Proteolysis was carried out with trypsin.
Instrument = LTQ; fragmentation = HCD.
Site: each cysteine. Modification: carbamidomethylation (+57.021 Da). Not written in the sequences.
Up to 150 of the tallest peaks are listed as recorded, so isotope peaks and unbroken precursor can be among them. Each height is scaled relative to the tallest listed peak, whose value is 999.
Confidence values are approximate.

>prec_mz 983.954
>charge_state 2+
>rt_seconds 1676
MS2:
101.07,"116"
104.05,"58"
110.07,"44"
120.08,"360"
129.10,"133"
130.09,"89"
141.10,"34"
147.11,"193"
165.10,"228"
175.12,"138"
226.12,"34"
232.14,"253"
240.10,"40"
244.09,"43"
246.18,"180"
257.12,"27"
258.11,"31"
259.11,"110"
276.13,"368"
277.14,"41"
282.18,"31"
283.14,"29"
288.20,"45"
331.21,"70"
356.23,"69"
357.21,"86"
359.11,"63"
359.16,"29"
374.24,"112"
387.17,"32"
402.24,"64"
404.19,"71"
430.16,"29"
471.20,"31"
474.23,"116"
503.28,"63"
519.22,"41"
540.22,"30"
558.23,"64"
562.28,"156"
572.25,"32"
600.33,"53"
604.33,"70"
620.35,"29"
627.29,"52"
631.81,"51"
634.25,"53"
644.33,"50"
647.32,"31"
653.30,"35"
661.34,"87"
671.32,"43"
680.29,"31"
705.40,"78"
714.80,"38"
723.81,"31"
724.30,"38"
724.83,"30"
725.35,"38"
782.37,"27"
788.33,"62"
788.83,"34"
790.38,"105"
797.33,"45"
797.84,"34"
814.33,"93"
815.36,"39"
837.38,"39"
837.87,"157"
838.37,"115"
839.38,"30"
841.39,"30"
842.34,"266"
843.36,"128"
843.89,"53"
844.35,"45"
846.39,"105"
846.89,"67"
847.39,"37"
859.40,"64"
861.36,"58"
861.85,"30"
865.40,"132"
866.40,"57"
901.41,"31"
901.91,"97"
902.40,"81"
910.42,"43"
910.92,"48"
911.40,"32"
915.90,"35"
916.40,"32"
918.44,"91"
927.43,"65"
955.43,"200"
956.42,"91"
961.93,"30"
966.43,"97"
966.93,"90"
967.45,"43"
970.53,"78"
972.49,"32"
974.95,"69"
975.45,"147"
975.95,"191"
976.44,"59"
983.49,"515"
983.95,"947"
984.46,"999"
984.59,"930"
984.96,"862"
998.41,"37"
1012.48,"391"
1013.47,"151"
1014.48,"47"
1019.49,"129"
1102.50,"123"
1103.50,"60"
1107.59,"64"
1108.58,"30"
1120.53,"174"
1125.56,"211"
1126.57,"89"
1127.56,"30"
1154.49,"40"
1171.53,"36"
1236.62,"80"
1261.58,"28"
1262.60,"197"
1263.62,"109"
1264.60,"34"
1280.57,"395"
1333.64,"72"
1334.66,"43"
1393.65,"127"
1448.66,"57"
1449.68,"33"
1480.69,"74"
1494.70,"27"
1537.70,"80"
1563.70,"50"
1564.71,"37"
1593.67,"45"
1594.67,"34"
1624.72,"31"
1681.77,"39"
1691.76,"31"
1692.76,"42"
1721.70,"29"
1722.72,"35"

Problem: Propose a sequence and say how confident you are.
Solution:
1) FQQDDAHIFCTTEQVK, high, 99%

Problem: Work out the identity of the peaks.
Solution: 101.07 is immonium Q | 110.07 is immonium H | 120.08 is immonium F | 129.10 is y(1)-H2O | 130.09 is y(1)-NH3 | 147.11 is y(1) | 240.10 is int(EQ-H2O) | 244.09 is int(QD) | 246.18 is y(2) | 257.12 is int(QQ) | 258.11 is int(EQ) | 259.11 is b(2)-NH3 | 276.13 is b(2) | 277.14 is b(2) isotope | 357.21 is y(3)-NH3 | 374.24 is y(3) | 387.17 is b(3)-NH3 | 404.19 is b(3) | 430.16 is int(QDDA) | 503.28 is y(4) | 519.22 is b(4) | 604.33 is y(5) | 631.81 is y(10)++ | 634.25 is b(5) | 723.81 is b(12)-H2O++ | 724.30 is b(12)-NH3++ | 724.83 is y(12)++ | 782.37 is y(13)++ | 788.33 is b(13)-H2O++ | 788.83 is b(13)-H2O++ isotope | 797.33 is b(13)++ | 797.84 is b(13)++ isotope | 837.38 is y(14)-H2O++ | 837.87 is y(14)-NH3++ | 838.37 is y(14)-NH3++ isotope | 842.34 is b(7) | 846.39 is y(14)++ | 846.89 is y(14)++ isotope | 847.39 is y(14)++ 2nd isotope | 861.36 is b(14)++ | 861.85 is b(14)++ isotope | 865.40 is y(7) | 866.40 is y(7) isotope | 901.41 is y(15)-H2O++ | 901.91 is b(15)-H2O++ | 910.42 is y(15)++ | 910.92 is y(15)++ isotope | 927.43 is a(8) | 955.43 is b(8) | 974.95 is parent-H2O++ | 975.45 is parent-NH3++ | 975.95 is parent-NH3++ isotope | 976.44 is parent-NH3++ 2nd isotope | 983.95 is parent++ | 984.46 is parent++ isotope | 984.96 is parent++ 2nd isotope | 1012.48 is y(8) | 1013.47 is y(8) isotope | 1014.48 is y(8) 2nd isotope | 1102.50 is b(9) | 1103.50 is b(9) isotope | 1125.56 is y(9) | 1126.57 is y(9) isotope | 1127.56 is y(9) 2nd isotope | 1262.60 is y(10) | 1333.64 is y(11) | 1448.66 is y(12) | 1563.70 is y(13) | 1564.71 is y(13) isotope | 1593.67 is b(13) | 1594.67 is b(13) isotope | 1691.76 is y(14) | 1692.76 is y(14) isotope | 1721.70 is b(14) | 1722.72 is b(14) isotope

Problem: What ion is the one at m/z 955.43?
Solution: m/z: 955.43 | Ion: b(8) | Description: the first 8 residues (FQQDDAHI), charge 1+

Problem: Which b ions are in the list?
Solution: b2, b3, b4, b5, b7, b8, b9, b13 and b14.